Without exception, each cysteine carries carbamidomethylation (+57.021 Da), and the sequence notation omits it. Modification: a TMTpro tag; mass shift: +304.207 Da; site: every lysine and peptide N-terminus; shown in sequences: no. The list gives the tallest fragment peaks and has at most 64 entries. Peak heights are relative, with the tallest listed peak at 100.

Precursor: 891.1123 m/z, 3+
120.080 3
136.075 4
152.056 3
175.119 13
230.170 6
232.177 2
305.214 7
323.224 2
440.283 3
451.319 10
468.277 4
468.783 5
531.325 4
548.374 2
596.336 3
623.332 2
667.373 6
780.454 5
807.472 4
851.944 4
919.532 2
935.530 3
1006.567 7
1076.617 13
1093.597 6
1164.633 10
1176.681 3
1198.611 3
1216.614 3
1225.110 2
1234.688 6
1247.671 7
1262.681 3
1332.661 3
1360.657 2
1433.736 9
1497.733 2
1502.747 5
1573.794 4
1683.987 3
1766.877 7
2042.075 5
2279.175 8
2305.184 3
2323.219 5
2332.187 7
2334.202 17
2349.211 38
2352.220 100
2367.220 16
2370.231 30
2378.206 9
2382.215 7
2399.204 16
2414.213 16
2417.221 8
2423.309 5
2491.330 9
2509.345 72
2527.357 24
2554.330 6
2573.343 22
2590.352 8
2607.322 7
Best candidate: YAGALRAS[+79.9663]GEM[+15.9949]ASAQYITAALR (0.99)
Mods: phosphorylation on S8 and oxidation on M11; Molecular formula: C106[13C]7H185N30[15N]2O38PS; Theoretical neutral mass: 2670.3161 Da; Precursor error: -0.4 ppm; Explained intensity: 21%; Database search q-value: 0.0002; Protein match: Ubiquitin carboxyl-terminal hydrolase 14 (Usp14, Q9JMA1); Location: 136-157; Taxon: Mus musculus; Order taken from the database: A2-G3, A7-S8, G9-E10, Y16-I17, T18-L21
Peak annotations: 175.119 is y1, 531.325 is y5, 807.472 is y7, 935.530 is y8, 1006.567 is y9, 1093.597 is y10, 1164.633 is y11, 1497.733 is y14, 468.277 is b1, 596.336 is b3, 667.373 is b4, 780.454 is b5, 468.783 is b6++, 1360.657 is b10, 1247.671 is y12-CH4SO, 1433.736 is y14-CH4SO, 919.532 is b6-NH3, 1076.617 is b8-H3PO4, 1262.681 is b10-H3PO4, 1766.877 is b15-H3PO4, 440.283 is a1, 1332.661 is a10, 136.075 is imm(Y), 305.214 is tag ion

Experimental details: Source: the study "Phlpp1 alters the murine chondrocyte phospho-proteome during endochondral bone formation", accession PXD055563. Source organism: Mus musculus. Sample details: material: chondrocytes; extract: phosphopeptide enriched (Fe-NTA); fraction: 03. The peptides come from proteins digested with trypsin. Spectrometer: Orbitrap Fusion Lumos.